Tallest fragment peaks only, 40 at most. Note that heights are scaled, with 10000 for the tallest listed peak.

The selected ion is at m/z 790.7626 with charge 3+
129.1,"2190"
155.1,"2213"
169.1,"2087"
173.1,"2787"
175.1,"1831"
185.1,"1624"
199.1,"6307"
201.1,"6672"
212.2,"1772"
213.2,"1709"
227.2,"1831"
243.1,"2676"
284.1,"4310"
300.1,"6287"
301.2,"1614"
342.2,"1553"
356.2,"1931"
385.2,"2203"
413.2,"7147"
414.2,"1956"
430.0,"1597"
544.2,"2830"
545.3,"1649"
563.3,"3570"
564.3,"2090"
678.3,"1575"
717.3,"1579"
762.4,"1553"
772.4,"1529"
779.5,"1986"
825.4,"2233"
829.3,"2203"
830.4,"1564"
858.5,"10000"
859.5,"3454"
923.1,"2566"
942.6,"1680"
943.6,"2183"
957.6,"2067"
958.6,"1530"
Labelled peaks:
858.5	y(7)
430.0	y(7)++
957.6	y(8)
779.5	y(14)++
829.3	y(15)++
923.1	y(17)++
201.1	b(2)
300.1	b(3)
413.2	b(4)
129.1	y(1)-H2O
227.2	y(2)-NH3
173.1	a(2)
385.2	a(4)
414.2	b(4) isotope
859.5	y(7) isotope
958.6	y(8) isotope
Peptide call: AEVLISTVGPEDCVVPFLTRPK (prob. 0.90)
Calculated mass: 2369.2665 Da | Precursor error: -0.2 ppm | Share of listed intensity explained: 51% | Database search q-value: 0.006 | Source protein: Methionine--tRNA ligase, cytoplasmic (MARS1, P56192) | Location: 26-47 | Observed mass: 2369.266 Da | Order not shown by the fragments: A1-E2, S6-T7, G9-V14, P16-K22

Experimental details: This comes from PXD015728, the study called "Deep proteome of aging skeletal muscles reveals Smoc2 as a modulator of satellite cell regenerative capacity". The origin of the sample is Homo sapiens. Protease used: trypsin. Measured on Orbitrap Fusion Lumos. Fragment masses are of low resolution, good to about 0.5 m/z.